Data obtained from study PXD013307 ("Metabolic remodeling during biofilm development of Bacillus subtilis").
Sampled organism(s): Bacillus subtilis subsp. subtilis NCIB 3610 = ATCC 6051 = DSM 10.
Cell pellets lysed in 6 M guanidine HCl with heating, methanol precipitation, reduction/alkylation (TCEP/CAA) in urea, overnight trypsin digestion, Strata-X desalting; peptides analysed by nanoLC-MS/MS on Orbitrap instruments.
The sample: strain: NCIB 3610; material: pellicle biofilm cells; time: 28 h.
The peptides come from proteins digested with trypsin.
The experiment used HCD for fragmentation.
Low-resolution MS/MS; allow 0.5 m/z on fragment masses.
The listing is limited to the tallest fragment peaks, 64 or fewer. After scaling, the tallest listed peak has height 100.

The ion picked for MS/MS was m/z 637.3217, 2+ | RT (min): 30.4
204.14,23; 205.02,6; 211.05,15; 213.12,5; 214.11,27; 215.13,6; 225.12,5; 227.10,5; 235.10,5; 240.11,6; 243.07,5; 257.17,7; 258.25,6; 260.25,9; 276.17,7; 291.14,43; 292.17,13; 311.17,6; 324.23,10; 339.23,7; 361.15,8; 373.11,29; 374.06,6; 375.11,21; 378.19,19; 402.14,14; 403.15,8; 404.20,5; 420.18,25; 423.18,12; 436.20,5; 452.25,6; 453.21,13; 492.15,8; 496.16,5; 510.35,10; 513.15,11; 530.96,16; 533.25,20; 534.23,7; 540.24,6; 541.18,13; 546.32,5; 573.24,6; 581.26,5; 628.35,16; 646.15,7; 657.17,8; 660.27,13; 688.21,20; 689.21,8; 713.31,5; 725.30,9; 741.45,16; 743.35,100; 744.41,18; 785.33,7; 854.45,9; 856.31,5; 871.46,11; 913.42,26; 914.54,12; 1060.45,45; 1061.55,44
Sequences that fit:
#1 NVFGAQFHPEK - confident, 99%
Modified residues: none
Elemental formula: C59H84N16O16
Mass error: +2.9 ppm
Intensity explained: 26%
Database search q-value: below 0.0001
Protein's organism: Bacillus subtilis
Residues whose order the peaks leave open: N1-V2, E10-K11
Peak labels:
y2 276.17
y3 373.11
y4 510.35
y5 657.17
y6 785.33
y7 856.31
y8 913.42
y9 1060.45
y9^2 530.96
b2 214.11
b3 361.15
y4-H2O 492.15
parent-H2O^2 628.35
y3+i 374.06
y8+i 914.54